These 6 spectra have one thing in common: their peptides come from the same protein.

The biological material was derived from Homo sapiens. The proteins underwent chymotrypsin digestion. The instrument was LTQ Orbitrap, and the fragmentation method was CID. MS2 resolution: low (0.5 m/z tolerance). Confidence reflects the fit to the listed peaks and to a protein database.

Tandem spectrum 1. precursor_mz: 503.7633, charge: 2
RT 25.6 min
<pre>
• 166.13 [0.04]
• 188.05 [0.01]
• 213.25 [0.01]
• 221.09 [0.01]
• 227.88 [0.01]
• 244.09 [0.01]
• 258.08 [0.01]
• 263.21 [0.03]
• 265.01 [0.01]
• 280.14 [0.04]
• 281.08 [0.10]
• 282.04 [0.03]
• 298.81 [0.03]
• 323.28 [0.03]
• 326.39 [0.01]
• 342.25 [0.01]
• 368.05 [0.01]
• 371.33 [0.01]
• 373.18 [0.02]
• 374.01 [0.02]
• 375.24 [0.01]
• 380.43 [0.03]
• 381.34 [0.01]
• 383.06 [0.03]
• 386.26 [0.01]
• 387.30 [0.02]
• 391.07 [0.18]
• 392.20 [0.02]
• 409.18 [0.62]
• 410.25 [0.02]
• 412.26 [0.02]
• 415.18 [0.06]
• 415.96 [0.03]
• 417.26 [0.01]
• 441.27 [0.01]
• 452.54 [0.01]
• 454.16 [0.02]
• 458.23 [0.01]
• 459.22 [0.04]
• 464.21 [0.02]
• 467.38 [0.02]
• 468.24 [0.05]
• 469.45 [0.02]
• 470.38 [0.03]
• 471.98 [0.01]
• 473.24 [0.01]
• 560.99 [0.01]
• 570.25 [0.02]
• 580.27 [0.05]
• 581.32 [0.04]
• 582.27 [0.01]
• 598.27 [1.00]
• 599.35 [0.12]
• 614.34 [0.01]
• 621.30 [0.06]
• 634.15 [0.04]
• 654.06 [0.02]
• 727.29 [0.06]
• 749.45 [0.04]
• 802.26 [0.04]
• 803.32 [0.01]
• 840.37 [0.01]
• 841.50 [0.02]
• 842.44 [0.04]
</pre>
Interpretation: SAVQLVENF
Estimated confidence: secure, 99%
Explained peaks: 166.13 y1 | 280.14 y2 | 409.18 y3 | 621.30 y5 | 749.45 y6 | 598.27 b6 | 727.29 b7 | 841.50 b8 | 263.21 y2-NH3 | 391.07 y3-H2O | 580.27 b6-H2O | 410.25 y3 13C | 599.35 b6 13C

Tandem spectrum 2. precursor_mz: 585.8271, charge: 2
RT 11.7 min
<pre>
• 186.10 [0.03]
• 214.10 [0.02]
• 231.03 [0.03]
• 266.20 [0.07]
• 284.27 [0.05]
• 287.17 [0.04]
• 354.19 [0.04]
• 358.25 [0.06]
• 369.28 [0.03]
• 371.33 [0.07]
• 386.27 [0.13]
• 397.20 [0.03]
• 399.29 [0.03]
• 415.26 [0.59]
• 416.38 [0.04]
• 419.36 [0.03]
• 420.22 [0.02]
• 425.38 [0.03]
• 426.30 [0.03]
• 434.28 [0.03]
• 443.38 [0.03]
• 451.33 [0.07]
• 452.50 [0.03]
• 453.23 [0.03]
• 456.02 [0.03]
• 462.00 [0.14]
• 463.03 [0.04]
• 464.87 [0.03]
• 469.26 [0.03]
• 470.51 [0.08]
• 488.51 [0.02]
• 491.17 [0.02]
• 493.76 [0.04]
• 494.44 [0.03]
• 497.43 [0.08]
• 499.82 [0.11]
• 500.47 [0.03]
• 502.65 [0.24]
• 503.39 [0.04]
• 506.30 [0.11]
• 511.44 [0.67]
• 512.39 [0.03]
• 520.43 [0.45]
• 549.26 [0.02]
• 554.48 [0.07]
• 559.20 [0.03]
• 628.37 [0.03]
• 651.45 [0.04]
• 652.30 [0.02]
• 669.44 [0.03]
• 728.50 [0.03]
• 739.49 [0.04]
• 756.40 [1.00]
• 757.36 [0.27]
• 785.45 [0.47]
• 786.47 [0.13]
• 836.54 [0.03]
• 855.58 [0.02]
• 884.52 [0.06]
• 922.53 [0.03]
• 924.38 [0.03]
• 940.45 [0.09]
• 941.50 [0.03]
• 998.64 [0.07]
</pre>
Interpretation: TANVGKGQPSVL
Estimated confidence: secure, 99%
Explained peaks: 415.26 y4 | 728.50 y7 | 785.45 y8 | 884.52 y9 | 998.64 y10 | 499.82 y10^2 | 287.17 b3 | 386.27 b4 | 628.37 b7 | 756.40 b8 | 940.45 b10 | 520.43 b11^2 | 397.20 y4-H2O | 369.28 b4-NH3 | 426.30 b5-NH3 | 922.53 b10-H2O | 511.44 b11-H2O^2 | 358.25 a4 | 416.38 y4 13C | 757.36 b8 13C | 786.47 y8 13C | 941.50 b10 13C

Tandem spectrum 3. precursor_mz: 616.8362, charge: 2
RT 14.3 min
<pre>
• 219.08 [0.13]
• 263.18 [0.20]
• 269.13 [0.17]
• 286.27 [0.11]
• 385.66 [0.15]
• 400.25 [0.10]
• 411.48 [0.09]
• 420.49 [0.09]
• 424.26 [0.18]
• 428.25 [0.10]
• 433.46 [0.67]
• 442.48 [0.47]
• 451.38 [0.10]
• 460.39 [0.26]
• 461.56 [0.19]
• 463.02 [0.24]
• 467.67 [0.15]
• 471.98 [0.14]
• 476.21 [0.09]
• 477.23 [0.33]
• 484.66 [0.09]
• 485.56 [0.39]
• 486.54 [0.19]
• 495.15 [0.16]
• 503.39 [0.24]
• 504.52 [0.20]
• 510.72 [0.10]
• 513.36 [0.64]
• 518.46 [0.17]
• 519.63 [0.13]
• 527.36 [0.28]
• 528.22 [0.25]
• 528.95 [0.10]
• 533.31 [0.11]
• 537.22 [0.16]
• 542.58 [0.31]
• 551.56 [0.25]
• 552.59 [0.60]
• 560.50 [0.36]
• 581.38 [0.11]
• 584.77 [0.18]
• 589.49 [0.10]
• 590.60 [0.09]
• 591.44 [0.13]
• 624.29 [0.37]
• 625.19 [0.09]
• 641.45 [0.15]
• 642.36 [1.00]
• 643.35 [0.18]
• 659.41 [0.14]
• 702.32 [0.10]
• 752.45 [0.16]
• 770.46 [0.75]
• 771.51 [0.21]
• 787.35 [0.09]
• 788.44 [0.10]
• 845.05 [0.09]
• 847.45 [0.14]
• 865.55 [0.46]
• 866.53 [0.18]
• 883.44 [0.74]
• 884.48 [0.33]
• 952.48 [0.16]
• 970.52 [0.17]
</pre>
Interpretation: ERNIEKISML
Estimated confidence: secure, 99%
Explained peaks: 263.18 y2 | 591.44 y5 | 552.59 y9^2 | 286.27 b2 | 400.25 b3 | 513.36 b4 | 642.36 b5 | 770.46 b6 | 883.44 b7 | 442.48 b7^2 | 970.52 b8 | 269.13 b2-NH3 | 752.45 b6-H2O | 865.55 b7-H2O | 952.48 b8-H2O | 643.35 b5 13C | 771.51 b6 13C | 884.48 b7 13C

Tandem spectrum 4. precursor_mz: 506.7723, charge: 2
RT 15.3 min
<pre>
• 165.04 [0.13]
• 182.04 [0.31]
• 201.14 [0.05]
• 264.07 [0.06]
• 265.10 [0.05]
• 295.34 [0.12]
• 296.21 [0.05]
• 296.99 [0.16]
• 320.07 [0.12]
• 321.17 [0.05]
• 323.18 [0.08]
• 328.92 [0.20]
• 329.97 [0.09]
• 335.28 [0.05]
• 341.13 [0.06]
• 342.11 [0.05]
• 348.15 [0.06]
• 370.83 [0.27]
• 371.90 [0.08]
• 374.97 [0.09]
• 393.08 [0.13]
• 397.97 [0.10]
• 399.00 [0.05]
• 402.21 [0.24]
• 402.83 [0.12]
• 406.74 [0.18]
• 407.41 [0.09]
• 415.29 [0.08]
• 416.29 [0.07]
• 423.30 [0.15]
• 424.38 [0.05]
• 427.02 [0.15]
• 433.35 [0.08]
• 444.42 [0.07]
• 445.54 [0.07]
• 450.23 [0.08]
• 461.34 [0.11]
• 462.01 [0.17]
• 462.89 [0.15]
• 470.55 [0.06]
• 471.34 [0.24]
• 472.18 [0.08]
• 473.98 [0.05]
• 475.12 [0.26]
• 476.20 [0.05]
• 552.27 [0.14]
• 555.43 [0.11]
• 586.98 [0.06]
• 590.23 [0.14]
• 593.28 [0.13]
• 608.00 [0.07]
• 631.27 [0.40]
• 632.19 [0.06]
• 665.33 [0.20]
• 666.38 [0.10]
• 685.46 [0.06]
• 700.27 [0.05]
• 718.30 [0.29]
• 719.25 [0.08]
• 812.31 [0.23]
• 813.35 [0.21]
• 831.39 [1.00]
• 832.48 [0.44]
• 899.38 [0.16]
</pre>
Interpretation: ISM(ox)LEKIY
Estimated confidence: secure, 99%
Explained peaks: 182.04 y1 | 423.30 y3 | 552.27 y4 | 665.33 y5 | 812.31 y6 | 406.74 y6^2 | 899.38 y7 | 450.23 y7^2 | 201.14 b2 | 348.15 b3 | 590.23 b5 | 718.30 b6 | 831.39 b7 | 700.27 b6-H2O | 320.07 a3 | 424.38 y3 13C | 666.38 y5 13C | 719.25 b6 13C | 832.48 b7 13C

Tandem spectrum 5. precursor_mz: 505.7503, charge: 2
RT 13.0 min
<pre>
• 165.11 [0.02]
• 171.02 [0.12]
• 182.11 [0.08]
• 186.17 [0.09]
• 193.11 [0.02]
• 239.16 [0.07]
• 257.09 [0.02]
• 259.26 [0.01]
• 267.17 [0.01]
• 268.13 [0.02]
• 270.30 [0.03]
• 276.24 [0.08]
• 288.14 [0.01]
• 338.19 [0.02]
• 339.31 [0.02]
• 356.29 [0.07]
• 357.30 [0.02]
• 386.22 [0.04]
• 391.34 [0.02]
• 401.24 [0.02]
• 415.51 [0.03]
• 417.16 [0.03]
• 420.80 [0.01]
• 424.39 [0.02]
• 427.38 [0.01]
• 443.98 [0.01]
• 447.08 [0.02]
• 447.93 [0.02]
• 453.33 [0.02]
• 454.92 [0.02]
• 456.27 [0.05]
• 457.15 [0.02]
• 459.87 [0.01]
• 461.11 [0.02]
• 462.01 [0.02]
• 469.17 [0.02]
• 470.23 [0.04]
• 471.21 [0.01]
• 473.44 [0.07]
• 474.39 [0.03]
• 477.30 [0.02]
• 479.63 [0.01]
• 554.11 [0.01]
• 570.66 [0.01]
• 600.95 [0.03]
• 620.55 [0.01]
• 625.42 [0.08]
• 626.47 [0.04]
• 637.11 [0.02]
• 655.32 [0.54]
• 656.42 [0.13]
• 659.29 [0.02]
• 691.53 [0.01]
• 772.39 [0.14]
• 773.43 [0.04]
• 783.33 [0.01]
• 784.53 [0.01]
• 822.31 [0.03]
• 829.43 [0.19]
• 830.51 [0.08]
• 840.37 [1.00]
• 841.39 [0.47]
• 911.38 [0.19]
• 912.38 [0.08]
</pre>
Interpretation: VAGKPGDFGY
Estimated confidence: secure, 99%
Explained peaks: 182.11 y1 | 239.16 y2 | 386.22 y3 | 655.32 y6 | 840.37 y8 | 911.38 y9 | 456.27 y9^2 | 171.02 b2 | 356.29 b4 | 625.42 b7 | 772.39 b8 | 829.43 b9 | 822.31 y8-H2O | 357.30 b4 13C | 626.47 b7 13C | 656.42 y6 13C | 773.43 b8 13C | 830.51 b9 13C | 841.39 y8 13C | 912.38 y9 13C

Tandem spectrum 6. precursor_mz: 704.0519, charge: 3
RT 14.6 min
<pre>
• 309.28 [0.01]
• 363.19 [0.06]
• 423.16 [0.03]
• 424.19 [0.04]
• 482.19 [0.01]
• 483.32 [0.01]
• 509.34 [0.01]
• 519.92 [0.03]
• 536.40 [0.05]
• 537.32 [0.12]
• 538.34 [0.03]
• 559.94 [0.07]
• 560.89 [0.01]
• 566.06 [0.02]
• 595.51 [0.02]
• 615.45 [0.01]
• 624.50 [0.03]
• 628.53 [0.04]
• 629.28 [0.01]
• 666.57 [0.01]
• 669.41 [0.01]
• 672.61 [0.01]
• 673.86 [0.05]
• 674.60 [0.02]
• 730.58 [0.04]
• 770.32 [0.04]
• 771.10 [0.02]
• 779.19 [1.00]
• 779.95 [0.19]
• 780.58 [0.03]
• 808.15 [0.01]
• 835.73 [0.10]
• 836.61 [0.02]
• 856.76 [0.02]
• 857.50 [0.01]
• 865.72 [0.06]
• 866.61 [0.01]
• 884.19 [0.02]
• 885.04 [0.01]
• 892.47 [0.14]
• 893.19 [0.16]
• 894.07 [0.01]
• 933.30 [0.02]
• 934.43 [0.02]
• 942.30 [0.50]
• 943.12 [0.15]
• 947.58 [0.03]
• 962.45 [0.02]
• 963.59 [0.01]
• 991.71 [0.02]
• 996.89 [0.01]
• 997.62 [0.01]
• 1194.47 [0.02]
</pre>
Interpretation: QVVNLPIVERPVC(cam)KDSTR
Estimated confidence: secure, 99%
Explained peaks: 363.19 y3 | 962.45 y8 | 559.94 y9^2 | 624.50 y10^2 | 673.86 y11^2 | 730.58 y12^2 | 779.19 y13^2 | 519.92 y13^3 | 835.73 y14^2 | 892.47 y15^2 | 595.51 y15^3 | 942.30 y16^2 | 628.53 y16^3 | 423.16 b4-H2O | 424.19 b4-NH3 | 536.40 b5-H2O | 537.32 b5-NH3 | 538.34 b5-NH3 13C | 963.59 y8 13C

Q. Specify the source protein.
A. Prothrombin (F2, P00734).

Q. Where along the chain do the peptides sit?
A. SAVQLVENF (253-261), VAGKPGDFGY (276-285), ERNIEKISML (435-444), ISMLEKIY (441-448), TANVGKGQPSVL (512-523), QVVNLPIVERPVCKDSTR (524-541).

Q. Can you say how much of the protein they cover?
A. The sequence coverage is 63 of 622 residues, equal to 10%.